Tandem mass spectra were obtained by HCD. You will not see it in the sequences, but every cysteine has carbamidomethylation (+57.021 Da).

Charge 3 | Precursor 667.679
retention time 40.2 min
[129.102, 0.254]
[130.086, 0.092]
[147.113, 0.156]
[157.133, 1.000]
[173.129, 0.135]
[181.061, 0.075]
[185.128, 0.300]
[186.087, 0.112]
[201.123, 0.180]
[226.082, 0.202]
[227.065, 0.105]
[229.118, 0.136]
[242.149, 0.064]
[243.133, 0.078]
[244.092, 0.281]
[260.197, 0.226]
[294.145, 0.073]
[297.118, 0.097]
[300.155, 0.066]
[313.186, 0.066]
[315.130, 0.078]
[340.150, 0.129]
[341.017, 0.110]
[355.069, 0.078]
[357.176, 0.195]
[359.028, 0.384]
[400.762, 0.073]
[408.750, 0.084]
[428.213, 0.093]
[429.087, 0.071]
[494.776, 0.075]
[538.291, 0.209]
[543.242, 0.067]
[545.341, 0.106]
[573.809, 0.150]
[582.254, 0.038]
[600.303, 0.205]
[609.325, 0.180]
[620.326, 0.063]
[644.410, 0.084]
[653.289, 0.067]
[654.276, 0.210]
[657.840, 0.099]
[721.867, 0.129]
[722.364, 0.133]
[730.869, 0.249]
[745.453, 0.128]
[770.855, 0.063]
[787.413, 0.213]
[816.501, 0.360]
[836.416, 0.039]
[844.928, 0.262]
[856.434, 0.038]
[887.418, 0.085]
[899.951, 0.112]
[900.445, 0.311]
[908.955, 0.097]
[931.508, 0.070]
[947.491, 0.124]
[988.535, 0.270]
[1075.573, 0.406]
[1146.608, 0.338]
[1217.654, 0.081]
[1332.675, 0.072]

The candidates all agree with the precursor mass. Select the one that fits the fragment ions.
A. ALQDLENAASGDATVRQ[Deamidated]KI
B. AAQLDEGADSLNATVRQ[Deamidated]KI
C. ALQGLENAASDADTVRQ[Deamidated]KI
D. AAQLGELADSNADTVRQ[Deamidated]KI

A; ALQDLENAASGDATVRQ[Deamidated]KI.

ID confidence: 99%
Annotation:
a2+ 157.133
y10+ 1075.573
y7+ 816.501
y11+ 1146.608
y17-NH3++ 900.445
b2+ 185.128
QD internal 244.092
y9+ 988.535
y16++ 844.928
y14++ 730.869
y2+ 260.197
y15++ 787.413
y10++ 538.291
LQD internal 357.176
TV internal 201.123
y12++ 609.325
y11++ 573.809
DL internal 229.118
TV-CO internal 173.129
y14-NH3++ 722.364
y14-H2O++ 721.867
y6+ 745.453
NA internal 186.087
y17-H2O++ 899.951
y4+ 545.341
y13-NH3++ 657.840
ENA-H2O internal 297.118
y17++ 908.955
b4+ 428.213
y7++ 408.750
y5+ 644.410
y12+ 1217.654
ENA internal 315.130
LE internal 243.133
y9++ 494.776
b3+ 313.186
LQ internal 242.149
y16-NH3++ 836.416